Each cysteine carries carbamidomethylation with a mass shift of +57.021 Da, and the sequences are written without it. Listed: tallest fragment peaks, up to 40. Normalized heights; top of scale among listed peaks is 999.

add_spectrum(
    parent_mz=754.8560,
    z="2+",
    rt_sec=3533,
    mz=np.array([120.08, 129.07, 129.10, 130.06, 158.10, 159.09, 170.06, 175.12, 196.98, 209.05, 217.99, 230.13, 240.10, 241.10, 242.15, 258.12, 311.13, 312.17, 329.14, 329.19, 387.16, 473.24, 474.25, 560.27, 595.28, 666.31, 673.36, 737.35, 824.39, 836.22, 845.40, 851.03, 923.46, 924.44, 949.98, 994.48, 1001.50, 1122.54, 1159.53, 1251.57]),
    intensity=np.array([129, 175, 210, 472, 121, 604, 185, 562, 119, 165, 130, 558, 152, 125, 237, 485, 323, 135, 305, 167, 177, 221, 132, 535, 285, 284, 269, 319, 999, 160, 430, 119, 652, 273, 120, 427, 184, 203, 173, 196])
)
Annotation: 120.08 Imm-F, 129.07 int(AG), 158.10 y1-NH3+, 159.09 Imm-W, 175.12 y1+, 230.13 a2+, 258.12 b2+, 311.13 int(AEQ-H2O), 329.14 int(AEQ), 387.16 b3+, 595.28 y5+, 666.31 y6+, 737.35 y7+, 824.39 y8+, 923.46 y9+, 994.48 y10+, 1122.54 y11+, 1251.57 y12+
Peptide matches:
- WAEQAVSAAGFTDR: near certain
PTMs: none
Precursor error: -5.4 ppm
Protein match: Methyltransferase domain-containing protein (NITMOv2_1081, A0A0K2GAA0)
Protein positions: 82-95
Organism: Nitrospira moscoviensis

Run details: Source species: Nitrospira moscoviensis. Enzyme used for proteolysis: trypsin. Instrument of acquisition: Q Exactive.